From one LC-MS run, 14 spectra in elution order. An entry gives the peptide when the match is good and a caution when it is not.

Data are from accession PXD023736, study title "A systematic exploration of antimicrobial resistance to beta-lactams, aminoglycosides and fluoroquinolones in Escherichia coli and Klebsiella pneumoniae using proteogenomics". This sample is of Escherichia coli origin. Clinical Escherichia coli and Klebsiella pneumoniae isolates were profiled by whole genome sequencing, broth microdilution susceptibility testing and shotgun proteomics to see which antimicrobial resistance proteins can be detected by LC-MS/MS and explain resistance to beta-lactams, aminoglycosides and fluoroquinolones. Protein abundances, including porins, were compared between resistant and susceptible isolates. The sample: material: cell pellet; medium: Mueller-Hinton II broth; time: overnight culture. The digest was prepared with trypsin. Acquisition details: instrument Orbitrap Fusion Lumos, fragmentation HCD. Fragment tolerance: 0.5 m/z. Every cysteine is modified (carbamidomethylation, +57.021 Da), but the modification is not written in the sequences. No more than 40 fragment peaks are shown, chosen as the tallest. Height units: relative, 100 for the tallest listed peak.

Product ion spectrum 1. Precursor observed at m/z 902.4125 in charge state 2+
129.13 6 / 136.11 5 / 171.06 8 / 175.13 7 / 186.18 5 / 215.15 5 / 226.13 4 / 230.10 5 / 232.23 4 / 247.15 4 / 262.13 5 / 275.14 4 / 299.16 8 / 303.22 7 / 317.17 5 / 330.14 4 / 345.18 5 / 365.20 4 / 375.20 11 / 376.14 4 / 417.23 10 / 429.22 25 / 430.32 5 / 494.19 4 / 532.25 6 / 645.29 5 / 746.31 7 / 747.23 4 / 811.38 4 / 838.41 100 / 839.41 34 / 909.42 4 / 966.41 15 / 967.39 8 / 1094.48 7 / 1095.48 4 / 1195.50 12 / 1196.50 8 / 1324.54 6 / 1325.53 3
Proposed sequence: STQYETQGYTIN[+0.9840]NAGR
Confidence: 90%
Alternatives: STQYETQGYTINN[+0.9840]AGR (10%)
Order not shown by the fragments: S1-Q3
Identified fragments for the first candidate: 175.13 -> y1, 232.23 -> y2, 303.22 -> y3, 417.23 -> y4, 532.25 -> y5, 645.29 -> y6, 746.31 -> y7, 909.42 -> y8, 966.41 -> y9, 1094.48 -> y10, 1195.50 -> y11, 1324.54 -> y12, 317.17 -> b3, 838.41 -> b7, 215.15 -> y2-NH3, 171.06 -> b2-H2O, 299.16 -> b3-H2O, 136.11 -> Y immonium, 747.23 -> y7 isotope, 839.41 -> b7 isotope, 967.39 -> y9 isotope, 1095.48 -> y10 isotope, 1196.50 -> y11 isotope, 1325.53 -> y12 isotope

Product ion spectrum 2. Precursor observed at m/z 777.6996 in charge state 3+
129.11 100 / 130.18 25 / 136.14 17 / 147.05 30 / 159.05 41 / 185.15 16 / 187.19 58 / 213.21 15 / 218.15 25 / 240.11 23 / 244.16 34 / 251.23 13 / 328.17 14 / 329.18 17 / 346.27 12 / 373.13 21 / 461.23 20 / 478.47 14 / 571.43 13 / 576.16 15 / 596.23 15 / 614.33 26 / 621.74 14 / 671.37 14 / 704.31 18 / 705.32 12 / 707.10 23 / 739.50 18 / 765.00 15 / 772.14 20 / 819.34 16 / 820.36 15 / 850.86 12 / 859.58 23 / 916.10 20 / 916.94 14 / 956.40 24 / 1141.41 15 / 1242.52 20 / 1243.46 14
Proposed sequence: DAGEKLW[+3.9949]DAVTGQHDKDDQAK
Confidence: 85%
Order not shown by the fragments: A2-G3, W7-D8, G12-Q13
Identified fragments: 147.05 -> y1, 218.15 -> y2, 346.27 -> y3, 461.23 -> y4, 576.16 -> y5, 704.31 -> y6, 819.34 -> y7, 956.40 -> y8, 1141.41 -> y10, 571.43 -> y10++, 1242.52 -> y11, 621.74 -> y11++, 671.37 -> y12++, 707.10 -> y13++, 859.58 -> y15++, 916.10 -> y16++, 739.50 -> y20+++, 244.16 -> b3, 373.13 -> b4, 251.23 -> b5++, 614.33 -> b6, 129.11 -> y1-H2O, 328.17 -> y3-H2O, 329.18 -> y3-NH3, 159.05 -> a2, 187.19 -> b2 or b4++, 596.23 -> b11++ or b6-H2O, 850.86 -> y15-NH3++ or y15-H2O++, 1243.46 -> y11 isotope

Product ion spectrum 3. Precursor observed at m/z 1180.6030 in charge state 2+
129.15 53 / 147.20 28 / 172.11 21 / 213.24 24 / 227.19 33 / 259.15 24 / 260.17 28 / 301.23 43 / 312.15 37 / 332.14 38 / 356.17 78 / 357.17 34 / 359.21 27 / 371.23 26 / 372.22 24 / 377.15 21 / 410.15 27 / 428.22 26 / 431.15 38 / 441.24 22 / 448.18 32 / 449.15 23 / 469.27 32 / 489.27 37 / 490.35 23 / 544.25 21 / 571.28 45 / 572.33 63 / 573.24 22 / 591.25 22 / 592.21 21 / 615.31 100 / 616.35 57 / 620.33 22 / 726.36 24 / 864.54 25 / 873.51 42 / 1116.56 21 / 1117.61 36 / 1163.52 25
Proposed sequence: SDEVLSDRVN[+0.9840]ASTLKEPEEIK
Confidence: 65%
Alternatives: SDEVLSDRVNASTLKEPEEIK isolated at M+1 (20%)
Identified fragments for the first candidate: 147.20 -> y1, 260.17 -> y2, 615.31 -> y5, 332.14 -> b3, 431.15 -> b4, 544.25 -> b5, 1116.56 -> b10, 873.51 -> b16++, 129.15 -> y1-H2O, 371.23 -> y3-H2O, 726.36 -> y6-H2O

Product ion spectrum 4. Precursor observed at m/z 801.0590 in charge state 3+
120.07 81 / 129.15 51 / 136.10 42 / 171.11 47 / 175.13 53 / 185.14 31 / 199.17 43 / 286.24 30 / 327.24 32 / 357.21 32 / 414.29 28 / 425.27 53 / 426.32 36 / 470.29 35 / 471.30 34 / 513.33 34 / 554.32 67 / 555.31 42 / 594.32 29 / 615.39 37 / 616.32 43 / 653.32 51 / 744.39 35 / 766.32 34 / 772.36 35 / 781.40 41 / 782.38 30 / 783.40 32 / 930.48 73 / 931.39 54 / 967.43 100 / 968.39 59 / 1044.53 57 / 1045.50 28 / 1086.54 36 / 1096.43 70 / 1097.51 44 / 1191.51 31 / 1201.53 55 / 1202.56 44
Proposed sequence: KATIVNAGSSDFLEGEQVEYSR isolated at M+1
Confidence: 80%
Alternatives: KATIVNAGSSDFLEGEQ[+0.9840]VEYSR (10%)
Identified fragments for the first candidate: 175.13 -> y1, 425.27 -> y3, 554.32 -> y4, 653.32 -> y5, 327.24 -> y5++, 781.40 -> y6, 967.43 -> y8, 1096.43 -> y9, 414.29 -> b4, 513.33 -> b5, 1044.53 -> b11, 1191.51 -> b12, 120.07 -> F immonium, 136.10 -> Y immonium, 968.39 -> y8 isotope, 1045.50 -> b11 isotope, 1097.51 -> y9 isotope

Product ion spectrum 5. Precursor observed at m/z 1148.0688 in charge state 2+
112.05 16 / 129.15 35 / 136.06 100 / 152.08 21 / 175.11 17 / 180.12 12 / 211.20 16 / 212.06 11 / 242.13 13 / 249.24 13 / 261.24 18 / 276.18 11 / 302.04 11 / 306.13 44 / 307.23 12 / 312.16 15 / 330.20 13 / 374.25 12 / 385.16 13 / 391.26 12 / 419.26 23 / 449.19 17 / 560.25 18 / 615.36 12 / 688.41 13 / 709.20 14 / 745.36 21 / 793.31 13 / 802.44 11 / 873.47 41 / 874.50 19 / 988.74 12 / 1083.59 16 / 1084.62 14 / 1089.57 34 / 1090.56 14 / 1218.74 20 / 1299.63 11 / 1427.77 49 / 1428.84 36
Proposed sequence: AAYIM[+15.9949]GEDPLQTDAELSAVRK isolated at M+1
Confidence: 75%
Alternatives: AAYIM[+15.9949]GEDPLQ[+0.9840]TDAELSAVRK (15%)
Identified fragments for the first candidate: 560.25 -> y5, 802.44 -> y7, 873.47 -> y8, 1089.57 -> y10, 1427.77 -> y13, 306.13 -> b3, 419.26 -> b4, 129.15 -> y1-H2O, 385.16 -> y3-NH3, 391.26 -> a4, 136.06 -> Y immonium, 874.50 -> y8 isotope, 1090.56 -> y10 isotope, 1428.84 -> y13 isotope

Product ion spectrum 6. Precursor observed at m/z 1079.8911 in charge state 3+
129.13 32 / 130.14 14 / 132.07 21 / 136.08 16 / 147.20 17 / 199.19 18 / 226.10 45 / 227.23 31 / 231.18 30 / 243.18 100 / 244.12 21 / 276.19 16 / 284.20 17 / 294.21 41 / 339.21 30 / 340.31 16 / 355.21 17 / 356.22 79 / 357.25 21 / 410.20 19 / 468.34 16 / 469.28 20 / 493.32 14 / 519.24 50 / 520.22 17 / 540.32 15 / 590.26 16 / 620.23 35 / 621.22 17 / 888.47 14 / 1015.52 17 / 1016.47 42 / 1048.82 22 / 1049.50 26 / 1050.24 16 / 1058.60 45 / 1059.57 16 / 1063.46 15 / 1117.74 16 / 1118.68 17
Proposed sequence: NQLLAEAAKHPDM[+15.9949]LTSVRPNGLEDTPQFK isolated at M+1
Confidence: 75%
Alternatives: NQLLAEAAKHPDM[+15.9949]LTSVRPN[+0.9840]GLEDTPQFK (15%)
Identified fragments for the first candidate: 147.20 -> y1, 294.21 -> y2, 519.24 -> y4, 620.23 -> y5, 243.18 -> b2, 356.22 -> b3, 469.28 -> b4, 540.32 -> b5, 129.13 -> y1-H2O, 276.19 -> y2-H2O, 226.10 -> b2-NH3, 339.21 -> b3-NH3, 1058.60 -> b10-H2O, 357.25 -> b3 isotope, 520.22 -> y4 isotope, 621.22 -> y5 isotope, 1059.57 -> b10-H2O isotope

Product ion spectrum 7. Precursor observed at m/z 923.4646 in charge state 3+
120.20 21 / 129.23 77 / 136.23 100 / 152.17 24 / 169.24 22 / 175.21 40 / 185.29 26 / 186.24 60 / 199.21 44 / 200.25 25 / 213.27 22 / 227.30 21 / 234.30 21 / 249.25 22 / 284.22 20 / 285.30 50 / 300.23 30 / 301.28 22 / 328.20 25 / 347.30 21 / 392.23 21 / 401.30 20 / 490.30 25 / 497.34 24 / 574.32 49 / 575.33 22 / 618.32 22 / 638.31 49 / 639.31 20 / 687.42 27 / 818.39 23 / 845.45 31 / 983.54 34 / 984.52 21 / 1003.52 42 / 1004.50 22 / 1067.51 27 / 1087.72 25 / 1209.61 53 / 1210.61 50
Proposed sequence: LIKEYGNESIYLNYGTGTLGGTM[+15.9949]TR isolated at M+1
Confidence: 60%
Identified fragments: 175.21 -> y1, 638.31 -> y6, 1067.51 -> y11, 227.30 -> b2, 818.39 -> b7, 574.32 -> b10++, 687.42 -> b6-NH3, 199.21 -> a2, 136.23 -> Y immonium, 639.31 -> y6 isotope

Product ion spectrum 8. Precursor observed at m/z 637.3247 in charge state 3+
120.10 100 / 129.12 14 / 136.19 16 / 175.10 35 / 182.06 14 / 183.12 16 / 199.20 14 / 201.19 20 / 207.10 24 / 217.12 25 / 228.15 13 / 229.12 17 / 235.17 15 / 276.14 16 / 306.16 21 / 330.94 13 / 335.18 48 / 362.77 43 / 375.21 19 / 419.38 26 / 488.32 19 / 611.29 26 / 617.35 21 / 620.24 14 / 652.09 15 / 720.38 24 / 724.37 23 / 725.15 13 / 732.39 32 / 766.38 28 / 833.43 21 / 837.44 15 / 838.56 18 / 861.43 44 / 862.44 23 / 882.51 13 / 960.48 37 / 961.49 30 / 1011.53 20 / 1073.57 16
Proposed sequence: FSEVEQNDKLEW[+3.9949]LIR
Confidence: 85%
Order not shown by the fragments: F1-S2, E3-V4, E5-K9, E11-W12
Identified fragments: 175.10 -> y1, 201.19 -> y3++, 720.38 -> y5, 833.43 -> y6, 724.37 -> y11++, 838.56 -> y13++, 235.17 -> b2, 217.12 -> b2-H2O, 207.10 -> a2, 120.10 -> F immonium

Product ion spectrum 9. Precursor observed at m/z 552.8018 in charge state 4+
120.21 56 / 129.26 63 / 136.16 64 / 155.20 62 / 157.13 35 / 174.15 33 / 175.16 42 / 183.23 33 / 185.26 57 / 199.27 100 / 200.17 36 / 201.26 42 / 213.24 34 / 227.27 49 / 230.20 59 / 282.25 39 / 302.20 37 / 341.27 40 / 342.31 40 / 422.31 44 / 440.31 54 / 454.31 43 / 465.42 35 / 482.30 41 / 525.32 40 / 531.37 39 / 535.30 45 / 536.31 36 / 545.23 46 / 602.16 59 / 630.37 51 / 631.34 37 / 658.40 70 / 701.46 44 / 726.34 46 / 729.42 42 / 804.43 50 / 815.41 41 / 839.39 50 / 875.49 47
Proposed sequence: RW[+3.9949]LAVANPSLSAVLDEHLGR
Confidence: 85%
Order not shown by the fragments: R1-W2, L3-A4, P8-V13, D15-E16, H17-G19
Identified fragments: 175.16 -> y1, 482.30 -> y4, 726.34 -> y6, 839.39 -> y7, 174.15 -> b2++, 531.37 -> b4, 630.37 -> b5, 701.46 -> b6, 815.41 -> b7, 157.13 -> y1-H2O

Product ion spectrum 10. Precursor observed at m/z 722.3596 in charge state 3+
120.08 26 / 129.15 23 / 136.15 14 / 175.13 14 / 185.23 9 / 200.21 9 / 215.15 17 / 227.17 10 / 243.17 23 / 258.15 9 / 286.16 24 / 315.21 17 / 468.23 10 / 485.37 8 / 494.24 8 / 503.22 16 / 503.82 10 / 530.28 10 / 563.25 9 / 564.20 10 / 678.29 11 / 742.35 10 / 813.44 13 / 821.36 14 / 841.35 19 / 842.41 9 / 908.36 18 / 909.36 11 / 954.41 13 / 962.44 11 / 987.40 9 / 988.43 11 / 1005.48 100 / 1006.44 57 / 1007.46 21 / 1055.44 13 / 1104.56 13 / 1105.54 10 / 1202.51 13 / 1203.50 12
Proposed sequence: DGIISNYQAVVPSTW[+3.9949]NSGPR
Confidence: 40%
Identified fragments: 175.13 -> y1, 530.28 -> y5, 821.36 -> y7, 908.36 -> y8, 1005.48 -> y9, 503.22 -> y9++, 1104.56 -> y10, 286.16 -> b3, 962.44 -> b9, 468.23 -> b5-H2O, 258.15 -> a3, 136.15 -> Y immonium, 909.36 -> y8 isotope, 1006.44 -> y9 isotope, 1105.54 -> y10 isotope

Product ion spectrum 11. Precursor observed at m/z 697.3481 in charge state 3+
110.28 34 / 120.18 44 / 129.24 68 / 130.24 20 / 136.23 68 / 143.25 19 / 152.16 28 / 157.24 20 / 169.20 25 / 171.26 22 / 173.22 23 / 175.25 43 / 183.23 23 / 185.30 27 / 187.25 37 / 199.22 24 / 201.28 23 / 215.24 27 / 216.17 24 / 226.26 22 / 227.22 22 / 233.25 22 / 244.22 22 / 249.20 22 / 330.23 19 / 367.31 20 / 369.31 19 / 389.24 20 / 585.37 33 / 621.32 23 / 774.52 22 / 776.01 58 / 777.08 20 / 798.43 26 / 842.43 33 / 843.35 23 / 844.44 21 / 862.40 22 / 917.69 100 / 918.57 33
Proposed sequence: GAQPSVPW[+3.9949]REEIDAFLDR
Confidence: 35%
Identified fragments: 175.25 -> y1, 776.01 -> y12++, 917.69 -> y15++, 129.24 -> b2, 157.24 -> y1-H2O, 621.32 -> y5 or b11++, 120.18 -> F immonium

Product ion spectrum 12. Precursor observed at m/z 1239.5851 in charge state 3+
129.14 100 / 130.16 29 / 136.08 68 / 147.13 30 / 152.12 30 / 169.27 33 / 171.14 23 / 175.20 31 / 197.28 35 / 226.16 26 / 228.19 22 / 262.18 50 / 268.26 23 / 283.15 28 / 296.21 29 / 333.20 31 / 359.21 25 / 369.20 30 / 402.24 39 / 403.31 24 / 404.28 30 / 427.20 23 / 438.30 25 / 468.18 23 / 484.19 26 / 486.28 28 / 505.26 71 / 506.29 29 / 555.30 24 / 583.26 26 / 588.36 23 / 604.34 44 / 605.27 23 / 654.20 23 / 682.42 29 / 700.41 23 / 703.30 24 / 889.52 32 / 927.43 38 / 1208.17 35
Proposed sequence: CDKPVVM[+15.9949]VGAMRPSTSMSADGPFNLYN[+0.9840]AVVTAADK
Confidence: 45%
Alternatives: CDKPVVMVGAM[+15.9949]RPSTSMSADGPFNLYN[+0.9840]AVVTAADK (20%); CDKPVVMVGAMRPSTSM[+15.9949]SADGPFNLYN[+0.9840]AVVTAADK (15%)
Identified fragments for the first candidate: 147.13 -> y1, 262.18 -> y2, 333.20 -> y3, 404.28 -> y4, 505.26 -> y5, 604.34 -> y6, 703.30 -> y7, 889.52 -> y9, 927.43 -> y18++, 129.14 -> y1-H2O, 484.19 -> b4-NH3, 682.42 -> b6-NH3, 583.26 -> b5-NH3 or y11++, 136.08 -> Y immonium, 506.29 -> y5 isotope, 605.27 -> y6 isotope

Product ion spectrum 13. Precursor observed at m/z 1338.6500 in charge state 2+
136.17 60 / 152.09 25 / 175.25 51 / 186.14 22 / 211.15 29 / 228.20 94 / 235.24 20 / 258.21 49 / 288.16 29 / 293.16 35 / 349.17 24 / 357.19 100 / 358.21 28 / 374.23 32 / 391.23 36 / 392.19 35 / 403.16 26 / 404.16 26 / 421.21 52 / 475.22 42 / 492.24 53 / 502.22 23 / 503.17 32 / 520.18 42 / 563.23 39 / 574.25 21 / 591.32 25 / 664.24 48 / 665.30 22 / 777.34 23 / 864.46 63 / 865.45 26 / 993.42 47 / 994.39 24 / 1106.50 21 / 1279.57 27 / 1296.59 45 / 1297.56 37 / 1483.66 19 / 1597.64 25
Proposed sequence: VQEYVANYINADW[+3.9949]IESLTATSER
Confidence: 90%
Order not shown by the fragments: V1-Q2, V5-D12, S21-E22
Identified fragments: 175.25 -> y1, 391.23 -> y3, 492.24 -> y4, 563.23 -> y5, 664.24 -> y6, 777.34 -> y7, 864.46 -> y8, 993.42 -> y9, 1106.50 -> y10, 1296.59 -> y11, 228.20 -> b2, 357.19 -> b3, 520.18 -> b4, 1279.57 -> y11-NH3, 211.15 -> b2-NH3, 502.22 -> b4-H2O, 503.17 -> b4-NH3, 591.32 -> a5, 136.17 -> Y immonium, 358.21 -> b3 isotope, 665.30 -> y6 isotope, 865.45 -> y8 isotope, 994.39 -> y9 isotope, 1297.56 -> y11 isotope

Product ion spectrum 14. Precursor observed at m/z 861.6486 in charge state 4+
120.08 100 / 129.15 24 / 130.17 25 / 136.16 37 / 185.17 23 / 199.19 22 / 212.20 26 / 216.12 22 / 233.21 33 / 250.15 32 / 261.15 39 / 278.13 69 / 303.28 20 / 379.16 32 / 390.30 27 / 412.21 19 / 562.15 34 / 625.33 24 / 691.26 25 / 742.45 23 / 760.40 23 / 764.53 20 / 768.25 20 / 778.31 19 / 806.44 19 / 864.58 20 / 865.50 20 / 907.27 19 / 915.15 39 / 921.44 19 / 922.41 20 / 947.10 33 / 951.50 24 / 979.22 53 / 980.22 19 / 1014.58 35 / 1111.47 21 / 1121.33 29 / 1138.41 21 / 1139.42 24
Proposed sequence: NYTPYEGDESFLAGATEATTTLW[+3.9949]DKVM[+15.9949]EGVK
Confidence: 40%
Identified fragments: 303.28 -> y3, 806.44 -> y7, 921.44 -> y8, 1111.47 -> y9, 764.53 -> y13++, 864.58 -> y15++, 915.15 -> y16++, 979.22 -> y18++, 1014.58 -> y19++, 278.13 -> b2, 379.16 -> b3, 768.25 -> b6, 129.15 -> y1-H2O, 130.17 -> y1-NH3, 261.15 -> b2-NH3, 922.41 -> b8-H2O, 1138.41 -> b10-H2O, 1139.42 -> b10-NH3, 250.15 -> a2, 120.08 -> F immonium, 136.16 -> Y immonium